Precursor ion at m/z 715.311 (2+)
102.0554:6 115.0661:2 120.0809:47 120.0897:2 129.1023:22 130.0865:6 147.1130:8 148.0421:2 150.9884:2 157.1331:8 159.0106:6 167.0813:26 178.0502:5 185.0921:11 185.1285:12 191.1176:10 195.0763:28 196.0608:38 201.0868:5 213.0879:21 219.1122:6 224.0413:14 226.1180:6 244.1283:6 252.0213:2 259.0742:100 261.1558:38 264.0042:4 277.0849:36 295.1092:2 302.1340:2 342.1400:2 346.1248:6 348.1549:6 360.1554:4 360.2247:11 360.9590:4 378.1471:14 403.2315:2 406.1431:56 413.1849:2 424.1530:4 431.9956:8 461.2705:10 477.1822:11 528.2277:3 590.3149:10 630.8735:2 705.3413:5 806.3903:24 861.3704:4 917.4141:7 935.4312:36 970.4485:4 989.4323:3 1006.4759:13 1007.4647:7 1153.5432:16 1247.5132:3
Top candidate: EM(+15.99)FAETDETVNK, 99%
Modified residues: oxidation on M2 | Elemental formula: C59H92N14O25S | Calculated monoisotopic mass: 1428.6079 Da | Matched intensity: 70% | Backbone bonds with an ion: 10 of 11 | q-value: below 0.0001 | Source protein: Triosephosphate isomerase (tpiA, P27876) | Position in protein: 100-111 | Protein's organism: Bacillus subtilis | Measured neutral mass: 1428.607 Da | Residues the ladder does not order: E1-M2
Annotation: 147.1130: y1, 261.1558: y2, 360.2247: y3, 461.2705: y4, 590.3149: y5, 705.3413: y6, 806.3903: y7, 935.4312: y8, 1006.4759: y9, 1153.5432: y10, 277.0849: b2, 424.1530: b3, 129.1023: y1-H2O, 130.0865: y1-NH3, 244.1283: y2-NH3, 917.4141: y8-H2O, 213.0879: b2-CH4SO, 259.0742: b2-H2O, 360.1554: b3-CH4SO, 406.1431: b3-H2O, 477.1822: b4-H2O, 102.0554: a1, 191.1176: int(FA-CO), 201.0868: int(AE), 219.1122: int(FA), 295.1092: int(M(+15.99)F), 302.1340: int(AET), 346.1248: int(ETD), 348.1549: int(FAE), 120.0809: immonium F

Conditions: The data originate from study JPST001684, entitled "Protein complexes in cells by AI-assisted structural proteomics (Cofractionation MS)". Sampled organism(s): Bacillus subtilis subsp. subtilis str. 168. Peptides were generated by digestion with trypsin. For these measurements the instrument was Q Exactive.